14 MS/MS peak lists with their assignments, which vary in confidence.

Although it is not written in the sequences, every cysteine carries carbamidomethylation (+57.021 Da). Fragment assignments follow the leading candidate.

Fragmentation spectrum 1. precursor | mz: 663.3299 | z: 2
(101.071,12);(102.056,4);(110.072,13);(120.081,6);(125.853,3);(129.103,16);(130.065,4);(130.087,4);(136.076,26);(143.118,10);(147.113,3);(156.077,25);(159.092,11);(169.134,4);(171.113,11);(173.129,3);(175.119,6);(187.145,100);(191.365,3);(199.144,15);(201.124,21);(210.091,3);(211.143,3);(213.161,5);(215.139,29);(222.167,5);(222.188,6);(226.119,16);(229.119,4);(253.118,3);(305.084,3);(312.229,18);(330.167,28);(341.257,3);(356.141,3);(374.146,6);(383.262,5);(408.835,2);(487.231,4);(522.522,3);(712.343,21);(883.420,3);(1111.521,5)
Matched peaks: 156.077 [y1 +H], 374.146 [y3 +SM], 487.231 [y4 +L], 712.343 [y6 +PQ], 883.420 [y8 +GN], 1111.521 [y10 +DL], 215.139 [b2 +TL], 330.167 [b3 +D], 356.141 [y3-18], 187.145 [a2], 143.118 [internal LG-28], 171.113 [internal LG], 173.129 [internal LS-28], 201.124 [internal LS], 226.119 [internal PQ], 229.119 [internal LD], 101.071 [imm(Q)], 110.072 [imm(H)]
Matches:
#1 TLDLGNPQLSMH, probability 99%
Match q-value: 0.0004

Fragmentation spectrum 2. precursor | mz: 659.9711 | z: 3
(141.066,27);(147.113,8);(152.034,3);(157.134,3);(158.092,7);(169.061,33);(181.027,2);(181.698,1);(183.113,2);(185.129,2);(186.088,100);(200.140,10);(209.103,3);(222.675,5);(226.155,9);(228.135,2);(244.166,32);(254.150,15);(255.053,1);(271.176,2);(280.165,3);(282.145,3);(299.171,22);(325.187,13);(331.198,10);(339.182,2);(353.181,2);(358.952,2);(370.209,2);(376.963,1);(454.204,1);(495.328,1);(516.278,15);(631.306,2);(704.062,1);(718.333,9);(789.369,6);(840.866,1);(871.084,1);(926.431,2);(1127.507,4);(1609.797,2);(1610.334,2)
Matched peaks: 147.113 [y1 +K], 244.166 [y2 +P], 331.198 [y3 +S], 516.278 [y5 +GQ], 631.306 [y6 +D], 718.333 [y7 +S], 789.369 [y8 +A], 926.431 [y9 +H], 1127.507 [y11 +SN], 186.088 [b2 +AN], 299.171 [b3 +L], 370.209 [b4 +A], 226.155 [y2-18], 169.061 [b2-17], 282.145 [b3-17], 353.181 [b4-17], 158.092 [a2], 271.176 [a3], 157.134 [internal LA-28], 185.129 [internal LA], 200.140 [internal NL-28], 209.103 [internal HA], 228.135 [internal NL]
Matches:
#1 ANLADGATHSNHASDGQSPK, probability 99%
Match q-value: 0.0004

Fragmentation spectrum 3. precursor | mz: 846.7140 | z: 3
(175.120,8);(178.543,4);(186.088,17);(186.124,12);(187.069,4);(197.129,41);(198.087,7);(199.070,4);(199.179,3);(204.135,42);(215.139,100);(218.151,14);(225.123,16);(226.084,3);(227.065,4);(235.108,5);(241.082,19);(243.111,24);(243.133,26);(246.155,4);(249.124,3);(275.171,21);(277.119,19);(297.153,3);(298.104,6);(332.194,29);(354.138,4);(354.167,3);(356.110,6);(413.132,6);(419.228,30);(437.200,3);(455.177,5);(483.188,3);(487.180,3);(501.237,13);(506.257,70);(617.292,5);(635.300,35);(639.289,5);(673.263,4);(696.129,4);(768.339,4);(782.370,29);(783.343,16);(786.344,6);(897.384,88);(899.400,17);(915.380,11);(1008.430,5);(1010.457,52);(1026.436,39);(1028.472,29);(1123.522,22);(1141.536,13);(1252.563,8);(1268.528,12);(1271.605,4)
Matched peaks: 204.135 [y2 +GK], 275.171 [y3 +A], 332.194 [y4 +G], 419.228 [y5 +S], 506.257 [y6 +S], 635.300 [y7 +E], 782.370 [y8 +F], 897.384 [y9 +D], 1026.436 [y10 +E], 1268.528 [y13 +GGQ], 243.133 [b2 +EI], 915.380 [b7], 1028.472 [b8 +L], 1141.536 [b9 +L], 186.124 [y2-18], 617.292 [y7-18], 1008.430 [y10-18], 225.123 [b2-18], 354.167 [b3-18], 783.343 [b6-18], 1010.457 [b8-18], 1123.522 [b9-18], 1252.563 [b10-18], 215.139 [a2], 186.088 [internal GQ], 187.069 [internal EG], 249.124 [internal FE-28], 277.119 [internal FE]
Matches:
#1 EIET[+27.9949]YHNLLEGGQEDFESSGAGK, probability 85%
#2 other, probability 15%
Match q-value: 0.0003

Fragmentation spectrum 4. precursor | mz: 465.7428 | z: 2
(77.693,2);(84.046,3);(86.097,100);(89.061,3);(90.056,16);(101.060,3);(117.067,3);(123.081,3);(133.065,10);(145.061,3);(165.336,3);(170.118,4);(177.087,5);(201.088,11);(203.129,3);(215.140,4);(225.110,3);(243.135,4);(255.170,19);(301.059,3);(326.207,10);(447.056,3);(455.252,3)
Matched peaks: 90.056 [y1 +A], 177.087 [y2 +S], 255.170 [b2 +[+27.9949]-IL], 326.207 [b3 +A], 455.252 [b4 +E], 117.067 [internal GS-28], 145.061 [internal GS], 201.088 [internal AE], 215.140 [internal EL-28], 243.135 [internal EL], 84.046 [imm(E-18)], 86.097 [imm(L/I)]
Matches:
#1 [+27.9949]-ILAELEGSA, probability 85%
#2 other, probability 15%
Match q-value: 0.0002

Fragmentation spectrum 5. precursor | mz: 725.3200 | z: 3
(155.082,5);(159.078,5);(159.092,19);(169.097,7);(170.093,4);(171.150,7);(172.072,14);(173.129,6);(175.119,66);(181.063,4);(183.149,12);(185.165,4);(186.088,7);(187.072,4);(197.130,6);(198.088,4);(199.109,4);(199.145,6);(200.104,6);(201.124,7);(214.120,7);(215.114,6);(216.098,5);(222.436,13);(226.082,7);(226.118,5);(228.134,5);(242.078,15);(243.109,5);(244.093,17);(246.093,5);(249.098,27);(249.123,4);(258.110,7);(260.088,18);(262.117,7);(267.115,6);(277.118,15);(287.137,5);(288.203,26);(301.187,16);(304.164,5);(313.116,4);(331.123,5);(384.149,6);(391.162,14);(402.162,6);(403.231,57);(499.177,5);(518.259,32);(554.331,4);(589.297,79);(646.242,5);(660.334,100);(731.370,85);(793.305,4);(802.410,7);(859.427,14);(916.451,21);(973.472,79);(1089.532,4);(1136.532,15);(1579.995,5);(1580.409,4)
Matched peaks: 175.119 [y1 +R], 304.164 [y2 +E], 403.231 [y3 +V], 518.259 [y4 +D], 589.297 [y5 +A], 660.334 [y6 +A], 731.370 [y7 +A], 802.410 [y8 +A], 859.427 [y9 +G], 916.451 [y10 +G], 973.472 [y11 +G], 1136.532 [y12 +Y], 260.088 [b3 +GSD], 331.123 [b4 +A], 402.162 [b5 +A], 287.137 [y2-17], 242.078 [b3-18], 313.116 [b4-18], 384.149 [b5-18], 499.177 [b6-17], 646.242 [b7-17], 159.078 [internal DA-28], 172.072 [internal GGG], 186.088 [internal AN], 187.072 [internal DA], 200.104 [internal GAA], 214.120 [internal AAA], 216.098 [internal EN-28], 226.082 [internal EN-18], 243.109 [internal GGGA], 244.093 [internal EN], 246.093 [internal NM], 249.123 [internal FE-28], 258.110 [internal DAA], 262.117 [internal NF], 277.118 [internal FE], 391.162 [internal NFE]
Matches:
#1 GSDAANFENMYGGGAAAADVER with an M+1 precursor, probability 70%
#2 GSDAAN[+0.9840]FENMYGGGAAAADVER, probability 15%
#3 other, probability 15%
Deamidation and a 13C precursor both add about 1 Da.

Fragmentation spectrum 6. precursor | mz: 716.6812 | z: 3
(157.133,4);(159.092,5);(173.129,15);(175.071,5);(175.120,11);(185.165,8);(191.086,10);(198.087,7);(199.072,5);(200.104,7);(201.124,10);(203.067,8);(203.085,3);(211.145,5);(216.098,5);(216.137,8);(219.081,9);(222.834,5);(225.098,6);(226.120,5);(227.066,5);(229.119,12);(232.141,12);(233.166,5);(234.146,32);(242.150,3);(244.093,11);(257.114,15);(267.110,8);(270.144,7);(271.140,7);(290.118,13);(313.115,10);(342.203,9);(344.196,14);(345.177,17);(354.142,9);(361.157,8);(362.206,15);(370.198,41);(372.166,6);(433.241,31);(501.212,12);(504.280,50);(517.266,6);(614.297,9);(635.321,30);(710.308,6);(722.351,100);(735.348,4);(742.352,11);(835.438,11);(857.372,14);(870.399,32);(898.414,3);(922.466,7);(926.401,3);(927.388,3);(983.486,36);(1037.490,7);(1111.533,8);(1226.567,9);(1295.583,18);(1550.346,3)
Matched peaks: 234.146 [y2 +SK], 362.206 [y3 +Q], 433.241 [y4 +A], 504.280 [y5 +A], 635.321 [y6 +M], 722.351 [y7 +S], 835.438 [y8 +L], 922.466 [y9 +S], 1037.490 [y10 +D], 257.114 [b2 +[+27.9949]-DI], 370.198 [b3 +I], 517.266 [b4 +F], 870.399 [b7 +SHE], 983.486 [b8 +L], 1111.533 [b9 +Q], 1226.567 [b10 +D], 216.137 [y2-18], 344.196 [y3-18], 345.177 [y3-17], 1295.583 [b11-18], 229.119 [a2], 342.203 [a3], 173.129 [internal SL-28], 175.071 [internal DS-28], 191.086 [internal SM-28], 198.087 [internal QS-18], 200.104 [internal AQ], 201.124 [internal SL], 203.067 [internal DS], 203.085 [internal MA], 216.098 [internal QS], 219.081 [internal SM], 225.098 [internal SH], 242.150 [internal LQ], 244.093 [internal QD], 267.110 [internal HE], 271.140 [internal AAQ], 290.118 [internal SMA], 354.142 [internal SHE], 361.157 [internal SMAA], 372.166 [internal FSH], 501.212 [internal FSHE]
Matches:
#1 [+27.9949]-DIIFSHELQDSLSMAAQSK, probability 85%
#2 other, probability 15%
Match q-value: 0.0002

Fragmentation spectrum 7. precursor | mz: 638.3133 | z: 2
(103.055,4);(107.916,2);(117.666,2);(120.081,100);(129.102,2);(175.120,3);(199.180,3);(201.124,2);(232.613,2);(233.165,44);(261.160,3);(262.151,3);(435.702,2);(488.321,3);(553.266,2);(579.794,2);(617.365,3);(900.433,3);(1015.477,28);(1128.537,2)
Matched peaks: 175.120 [y1 +R], 262.151 [y2 +S], 488.321 [y4 +LL], 617.365 [y5 +E], 900.433 [y8 +D[-18.0106]AD], 1015.477 [y9 +D], 1128.537 [y10 +L], 261.160 [b2 +FL], 233.165 [a2], 201.124 [internal LS], 120.081 [imm(F)]
Matches:
#1 FLDD[-18.0106]ADELLSR, probability 40%
#2 FLDDAD[-18.0106]ELLSR, probability 40%
#3 FLD[-18.0106]DADELLSR, probability 5%
The doubt is over which residue is modified.

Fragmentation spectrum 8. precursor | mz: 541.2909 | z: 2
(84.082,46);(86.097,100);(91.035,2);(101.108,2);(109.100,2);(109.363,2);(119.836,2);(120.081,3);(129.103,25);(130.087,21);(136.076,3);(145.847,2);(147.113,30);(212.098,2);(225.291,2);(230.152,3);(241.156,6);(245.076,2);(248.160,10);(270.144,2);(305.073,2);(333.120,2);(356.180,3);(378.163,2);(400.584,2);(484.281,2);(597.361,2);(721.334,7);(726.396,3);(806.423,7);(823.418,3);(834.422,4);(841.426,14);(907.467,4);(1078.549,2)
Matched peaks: -
Matches: unknown

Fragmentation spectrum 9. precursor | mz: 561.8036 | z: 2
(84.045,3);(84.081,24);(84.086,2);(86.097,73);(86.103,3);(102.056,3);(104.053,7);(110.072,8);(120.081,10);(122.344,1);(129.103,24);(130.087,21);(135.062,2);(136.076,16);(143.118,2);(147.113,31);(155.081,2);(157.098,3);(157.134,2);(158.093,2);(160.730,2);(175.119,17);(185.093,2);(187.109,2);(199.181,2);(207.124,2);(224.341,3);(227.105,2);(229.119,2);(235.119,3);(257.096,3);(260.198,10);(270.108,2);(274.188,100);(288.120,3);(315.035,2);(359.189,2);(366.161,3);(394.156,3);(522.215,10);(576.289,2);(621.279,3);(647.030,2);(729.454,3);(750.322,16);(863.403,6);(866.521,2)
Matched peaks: 147.113 [y1 +K], 260.198 [y2 +L], 729.454 [y6], 866.521 [y7 +H], 257.096 [b2 +[+27.9949]-MP], 394.156 [b3 +H], 522.215 [b4 +Q], 621.279 [b5 +V], 750.322 [b6 +E], 863.403 [b7 +I], 129.103 [y1-18], 130.087 [y1-17], 366.161 [a3], 207.124 [internal PH-28], 229.119 [internal VE], 235.119 [internal PH], 84.045 [imm(E-18)], 84.081 [imm(K-17)], 86.097 [imm(L/I)], 102.056 [imm(E)], 104.053 [imm(M)], 110.072 [imm(H)]
Matches:
#1 [+27.9949]-MPHQVEILK, probability 80%
#2 other, probability 20%

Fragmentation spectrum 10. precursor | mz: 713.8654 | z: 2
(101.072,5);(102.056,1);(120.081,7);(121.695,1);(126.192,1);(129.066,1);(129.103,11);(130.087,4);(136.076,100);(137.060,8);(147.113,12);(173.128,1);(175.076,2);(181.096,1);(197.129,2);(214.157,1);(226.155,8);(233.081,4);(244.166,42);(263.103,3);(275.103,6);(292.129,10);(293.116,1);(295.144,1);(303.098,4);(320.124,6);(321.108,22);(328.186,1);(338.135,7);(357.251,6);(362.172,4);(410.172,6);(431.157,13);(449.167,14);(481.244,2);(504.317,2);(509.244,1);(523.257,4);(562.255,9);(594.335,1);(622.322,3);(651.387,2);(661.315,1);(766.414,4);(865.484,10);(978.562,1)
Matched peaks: 147.113 [y1 +K], 244.166 [y2 +P], 357.251 [y3 +L], 504.317 [y4 +F], 651.387 [y5 +F], 766.414 [y6 +D], 865.484 [y7 +V], 978.562 [y8 +I], 321.108 [b2 +[+27.9949]-EY], 449.167 [b3 +Q], 562.255 [b4 +I], 661.315 [b5 +V], 129.103 [y1-18], 130.087 [y1-17], 226.155 [y2-18], 303.098 [b2-18], 431.157 [b3-18], 293.116 [a2], 263.103 [internal DF], 292.129 [internal YQ], 295.144 [internal FF], 328.186 [internal IVD], 362.172 [internal VDF], 410.172 [internal DFF], 509.244 [internal VDFF], 523.257 [internal DFFL], 101.072 [imm(Q)], 102.056 [imm(E)], 120.081 [imm(F)], 136.076 [imm(Y)]
Matches:
#1 [+27.9949]-EYQIVDFFLPK, probability 85%
#2 other, probability 15%
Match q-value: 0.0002

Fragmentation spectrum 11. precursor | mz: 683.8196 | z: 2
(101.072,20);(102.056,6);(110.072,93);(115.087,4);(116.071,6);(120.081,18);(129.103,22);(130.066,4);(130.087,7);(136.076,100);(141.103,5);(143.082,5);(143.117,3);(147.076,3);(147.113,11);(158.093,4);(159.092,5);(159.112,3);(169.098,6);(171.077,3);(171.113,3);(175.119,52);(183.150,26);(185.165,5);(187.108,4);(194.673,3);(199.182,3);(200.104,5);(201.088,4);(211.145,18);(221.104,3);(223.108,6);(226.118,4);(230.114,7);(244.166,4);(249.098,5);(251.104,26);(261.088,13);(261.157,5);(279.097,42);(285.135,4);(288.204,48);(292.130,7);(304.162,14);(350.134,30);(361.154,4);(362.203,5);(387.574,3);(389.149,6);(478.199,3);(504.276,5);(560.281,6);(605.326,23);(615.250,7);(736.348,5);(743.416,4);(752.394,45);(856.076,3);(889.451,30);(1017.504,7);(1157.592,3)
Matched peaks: 175.119 [y1 +R], 288.204 [y2 +L], 504.276 [y4 +SE], 605.326 [y5 +T], 752.394 [y6 +F], 889.451 [y7 +H], 1017.504 [y8 +Q], 279.097 [b2 +[+27.9949]-SY], 350.134 [b3 +A], 478.199 [b4 +Q], 615.250 [b5 +H], 158.093 [y1-17], 261.088 [b2-18], 251.104 [a2], 200.104 [internal AQ], 285.135 [internal HF], 101.072 [imm(Q)], 102.056 [imm(E)], 110.072 [imm(H)], 120.081 [imm(F)], 136.076 [imm(Y)]
Matches:
#1 [+27.9949]-SYAQHFTSELR, probability 90%
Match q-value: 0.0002

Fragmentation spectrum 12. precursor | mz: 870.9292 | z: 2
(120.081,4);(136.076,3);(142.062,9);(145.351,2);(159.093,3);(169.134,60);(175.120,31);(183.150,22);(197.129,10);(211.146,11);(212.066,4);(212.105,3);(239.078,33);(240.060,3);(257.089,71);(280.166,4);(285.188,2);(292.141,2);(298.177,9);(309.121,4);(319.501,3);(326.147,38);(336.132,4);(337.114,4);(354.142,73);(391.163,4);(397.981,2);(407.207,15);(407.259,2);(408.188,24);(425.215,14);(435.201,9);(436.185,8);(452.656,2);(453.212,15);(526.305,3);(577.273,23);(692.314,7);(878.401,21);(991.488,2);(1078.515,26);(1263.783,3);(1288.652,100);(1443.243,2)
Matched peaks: 175.120 [y1 +R], 577.273 [y4 +TWD], 878.401 [y7 +SVD], 991.488 [y8 +I], 1078.515 [y9 +S], 1288.652 [y11 +PI], 257.089 [b2 +[+27.9949]-NN], 354.142 [b3 +P], 453.212 [b4 +V], 239.078 [b2-18], 240.060 [b2-17], 336.132 [b3-18], 337.114 [b3-17], 435.201 [b4-18], 436.185 [b4-17], 326.147 [a3], 425.215 [a4], 169.134 [internal PV-28], 183.150 [internal PI-28], 197.129 [internal PV], 211.146 [internal PI], 212.105 [internal NP], 280.166 [internal PIS-18], 298.177 [internal PIS], 159.093 [imm(W)]
Matches:
#1 [+27.9949]-NNPVPISISVDTWDR, probability 70%
#2 other, probability 30%

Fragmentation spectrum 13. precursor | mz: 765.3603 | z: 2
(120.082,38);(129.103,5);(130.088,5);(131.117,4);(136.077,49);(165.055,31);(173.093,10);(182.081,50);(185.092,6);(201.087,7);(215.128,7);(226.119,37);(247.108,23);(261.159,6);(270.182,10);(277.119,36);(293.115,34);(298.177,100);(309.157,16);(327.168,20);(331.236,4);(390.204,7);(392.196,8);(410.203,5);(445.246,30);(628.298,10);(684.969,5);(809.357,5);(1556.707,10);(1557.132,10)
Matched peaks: 182.081 [y1 +Y], 185.092 [b2 +[+27.9949]-GV], 298.177 [b3 +I], 445.246 [b4 +F], 293.115 [y2-18], 270.182 [a3], 173.093 [internal TA], 201.087 [internal AE], 226.119 [internal PQ], 261.159 [internal IF], 277.119 [internal FE], 309.157 [internal PQT-18], 327.168 [internal PQT], 390.204 [internal IFE], 628.298 [internal PQTTAE], 120.082 [imm(F)], 136.077 [imm(Y)]
Matches:
#1 [+27.9949]-GVIFEFPQTTAEY, probability 40%
#2 other, probability 60%

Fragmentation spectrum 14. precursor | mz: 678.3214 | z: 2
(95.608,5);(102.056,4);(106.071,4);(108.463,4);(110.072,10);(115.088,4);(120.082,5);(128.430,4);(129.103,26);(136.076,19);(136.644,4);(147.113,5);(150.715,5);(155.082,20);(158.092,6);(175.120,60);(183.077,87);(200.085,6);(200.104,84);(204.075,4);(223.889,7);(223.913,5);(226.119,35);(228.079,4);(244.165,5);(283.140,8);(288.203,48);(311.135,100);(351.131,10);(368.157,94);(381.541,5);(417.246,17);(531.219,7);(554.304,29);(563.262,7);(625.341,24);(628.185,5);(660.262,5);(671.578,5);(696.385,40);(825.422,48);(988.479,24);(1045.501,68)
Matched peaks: 175.120 [y1 +R], 288.203 [y2 +I], 417.246 [y3 +E], 554.304 [y4 +H], 625.341 [y5 +A], 696.385 [y6 +A], 825.422 [y7 +E], 988.479 [y8 +Y], 1045.501 [y9 +G], 183.077 [b2 +[+27.9949]-GP], 311.135 [b3 +Q], 368.157 [b4 +G], 531.219 [b5 +Y], 660.262 [b6 +E], 158.092 [y1-17], 351.131 [b4-17], 155.082 [a2], 283.140 [a3], 226.119 [internal PQ], 102.056 [imm(E)], 110.072 [imm(H)], 136.076 [imm(Y)]
Matches:
#1 [+27.9949]-GPQGYEAAHEIR, probability 90%
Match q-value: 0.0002

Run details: Organism: Sordaria macrospora. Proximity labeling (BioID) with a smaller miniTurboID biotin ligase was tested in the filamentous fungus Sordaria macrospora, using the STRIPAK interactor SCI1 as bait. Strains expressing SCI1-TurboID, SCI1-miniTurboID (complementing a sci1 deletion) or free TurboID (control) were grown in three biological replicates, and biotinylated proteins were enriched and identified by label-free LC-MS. Digestion: trypsin. Spectra from Q Exactive HF. The peak lists were processed by MaxQuant, which moves fragments of known charge to their 1+ m/z.